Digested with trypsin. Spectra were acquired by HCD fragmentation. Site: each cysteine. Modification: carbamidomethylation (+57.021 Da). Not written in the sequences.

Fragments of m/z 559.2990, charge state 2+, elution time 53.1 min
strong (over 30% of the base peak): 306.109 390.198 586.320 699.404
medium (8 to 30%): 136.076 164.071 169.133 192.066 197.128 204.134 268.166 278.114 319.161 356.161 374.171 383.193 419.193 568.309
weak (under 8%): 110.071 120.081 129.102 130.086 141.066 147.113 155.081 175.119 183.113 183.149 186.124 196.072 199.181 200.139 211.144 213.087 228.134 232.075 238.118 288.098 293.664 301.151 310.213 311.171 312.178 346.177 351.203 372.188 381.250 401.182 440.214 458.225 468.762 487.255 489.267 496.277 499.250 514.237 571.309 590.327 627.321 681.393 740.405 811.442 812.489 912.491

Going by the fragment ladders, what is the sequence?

Given a precursor m/z of 559.2990 and a charge of 2+, the neutral mass equals 1116.583 Da.

y ladder, starting at 19.018 for water plus a proton, read from the C-terminus:
y1 147.113: +128.095 = K
y2 204.134: +57.021 = G
y3 319.161: +115.027 = D
y4 390.198: +71.037 = A
y5 489.267: +99.069 = V
y6 586.320: +97.053 = P
y7 699.404: +113.084 = L/I
y8 812.489: +113.085 = L/I
Spacing between the final y ion and MH+: 305.10 = residues not identified by this step

Reading from the N-terminal end, the b series starts at a proton (1.007):
b1 192.066: +191.059 = Y with the terminal +27.99
b2 306.109: +114.043 = N
b3 419.193: +113.084 = L/I

Answer: the peptide is (fo)-YNILPVADGK, with calculated mass 1116.582 Da. Note that the steps do not separate L from I.

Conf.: 85%
What each peak is:
129.102 → y1-18
130.086 → y1-17
136.076 → imm(Y)
147.113 → y1
164.071 → a1
169.133 → int(PV-28)
183.149 → int(LP-28)
186.124 → y2-18
192.066 → b1
197.128 → int(PV)
200.139 → int(NI-28)
204.134 → y2
211.144 → int(LP)
228.134 → int(NI)
268.166 → int(PVA)
278.114 → a2
288.098 → b2-18
293.664 → y6(2+)
301.151 → y3-18
306.109 → b2
310.213 → int(LPV)
319.161 → y3
372.188 → y4-18
381.250 → int(LPVA)
383.193 → int(PVAD)
390.198 → y4
401.182 → b3-18
419.193 → b3
440.214 → int(PVADG)
489.267 → y5
568.309 → y6-18
586.320 → y6
681.393 → y7-18
699.404 → y7
812.489 → y8